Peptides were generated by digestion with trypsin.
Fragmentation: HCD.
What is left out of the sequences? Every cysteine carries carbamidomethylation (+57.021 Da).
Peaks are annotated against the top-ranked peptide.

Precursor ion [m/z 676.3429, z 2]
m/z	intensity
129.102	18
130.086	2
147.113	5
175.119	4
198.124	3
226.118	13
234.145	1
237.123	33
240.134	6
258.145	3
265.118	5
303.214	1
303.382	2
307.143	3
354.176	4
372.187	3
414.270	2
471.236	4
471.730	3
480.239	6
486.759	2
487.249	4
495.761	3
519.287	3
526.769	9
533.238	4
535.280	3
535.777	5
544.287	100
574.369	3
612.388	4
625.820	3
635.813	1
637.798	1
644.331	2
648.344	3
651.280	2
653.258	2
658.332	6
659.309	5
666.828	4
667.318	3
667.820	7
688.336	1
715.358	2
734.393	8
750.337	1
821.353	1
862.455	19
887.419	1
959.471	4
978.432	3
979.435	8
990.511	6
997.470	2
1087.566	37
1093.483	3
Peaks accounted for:
ion	m/z
y1-H2O+	129.102
y1-NH3+	130.086
y1+	147.113
PQ-CO internal	198.124
PQ internal	226.118
a2+	237.123
b2+	265.118
y2+	303.214
PQQ internal	354.176
y8-H2O++	486.759
y8-NH3++	487.249
y8++	495.761
y9-H2O++	535.280
y9-NH3++	535.777
y9++	544.287
y5+	574.369
y10++	625.820
y6+	734.393
y7+	862.455
y8+	990.511
y9+	1087.566
Plausible peptides: {"TYPQQCSALRK": "confident, 99%"}
Mods: only the fixed ones | Precursor error: -0.1 ppm | Explained intensity: 70% | Precursor neutral mass: 1350.671 Da | Peptide ends: one end was not made by the enzyme | Order taken from the database: S7-L9